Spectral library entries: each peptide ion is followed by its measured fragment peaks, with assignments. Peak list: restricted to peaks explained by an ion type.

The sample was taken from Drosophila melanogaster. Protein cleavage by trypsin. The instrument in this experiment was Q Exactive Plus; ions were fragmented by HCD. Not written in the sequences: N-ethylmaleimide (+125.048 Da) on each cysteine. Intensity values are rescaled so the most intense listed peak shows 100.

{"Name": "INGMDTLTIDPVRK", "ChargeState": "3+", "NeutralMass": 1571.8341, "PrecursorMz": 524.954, "mz": [129.103, 147.113, 200.140, 211.108, 228.134, 250.172, 499.335, 579.329, 614.365, 673.362, 721.870, 727.447, 730.383, 828.494, 941.578, 1157.652], "I": [55, 14, 13, 16, 26, 18, 100, 19, 43, 45, 27, 26, 40, 51, 14, 11], "ion": ["y1-H2O", "y1", "a2", "b2-NH3", "b2", "y4^2", "y4", "y10^2", "y5", "y12^2", "y13-NH3^2", "y6", "y13^2", "y7", "y8", "y10"]}
Assignment confidence: 99%